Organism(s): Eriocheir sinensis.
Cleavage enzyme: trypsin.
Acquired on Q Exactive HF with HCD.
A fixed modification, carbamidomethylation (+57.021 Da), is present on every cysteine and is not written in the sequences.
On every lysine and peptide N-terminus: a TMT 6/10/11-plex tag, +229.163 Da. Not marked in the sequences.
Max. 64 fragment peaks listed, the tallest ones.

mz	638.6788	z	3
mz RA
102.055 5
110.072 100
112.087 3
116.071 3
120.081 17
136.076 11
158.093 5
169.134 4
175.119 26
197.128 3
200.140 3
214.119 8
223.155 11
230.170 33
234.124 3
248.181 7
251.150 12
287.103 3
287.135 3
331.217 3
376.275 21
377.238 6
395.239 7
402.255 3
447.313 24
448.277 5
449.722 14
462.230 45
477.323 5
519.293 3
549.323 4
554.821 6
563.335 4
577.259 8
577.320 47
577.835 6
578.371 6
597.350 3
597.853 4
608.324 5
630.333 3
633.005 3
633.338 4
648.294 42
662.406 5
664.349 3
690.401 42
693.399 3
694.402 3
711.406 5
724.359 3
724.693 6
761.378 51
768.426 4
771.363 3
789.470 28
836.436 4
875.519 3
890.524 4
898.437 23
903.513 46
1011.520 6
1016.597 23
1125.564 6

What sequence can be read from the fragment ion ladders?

The precursor ion at m/z 638.6788 carries charge 3+, so its neutral mass is 1913.015 Da.

Reading the y ions from the C-terminus, with water plus a proton (19.018) as the start:
y1 175.119: +156.101 = R
y 462.230: +287.111 = a gap, perhaps T + W
y 577.259: +115.029 = D
y 648.294: +71.035 = A
y 761.378: +113.084 = L/I
y 898.437: +137.059 = H
y 1011.520: +113.083 = L/I
y 1125.564: +114.044 = N
Remaining mass between the last y ion and MH+: 788.46 = an unresolved gap

b ladder as read from the N-terminus, with a proton (1.007) as the base:
b1 377.238: +376.231 = F with the terminal +229.16
b2 448.277: +71.039 = A
b3 577.320: +129.043 = E
b4 690.401: +113.081 = L/I
b5 789.470: +99.069 = V
b6 903.513: +114.043 = N
b7 1016.597: +113.084 = L/I

What the steps support is FAELVNLHLAD[gap 287.111]R; they leave the rest open. L stands for leucine or isoleucine, which have the same mass.

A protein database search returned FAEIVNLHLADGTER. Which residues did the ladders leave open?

Gap 287.111 -> GTE (287.112)
Peptide mass: 1913.021 Da (calculated).

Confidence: near certain, 99%
Ion assignments:
| m/z | ion |
|---|---|
| 175.119 | y1 |
| 462.230 | y4 |
| 577.259 | y5 |
| 648.294 | y6 |
| 761.378 | y7 |
| 898.437 | y8 |
| 449.722 | y8^2 |
| 1011.520 | y9 |
| 1125.564 | y10 |
| 377.238 | b1 |
| 448.277 | b2 |
| 577.320 | b3 |
| 690.401 | b4 |
| 789.470 | b5 |
| 903.513 | b6 |
| 1016.597 | b7 |
| 158.093 | y1-17 |
| 287.135 | y2-17 |
| 549.323 | a3 |
| 662.406 | a4 |
| 875.519 | a6 |
| 633.005 | p-17^3 |
| 214.119 | internal VN |
| 223.155 | internal LH-28 |
| 251.150 | internal LH |
| 102.055 | imm(E) |
| 110.072 | imm(H) |
| 112.087 | imm(R-17) |
| 120.081 | imm(F) |
| 230.170 | tag ion |
| 633.338 | p-17^3 13C |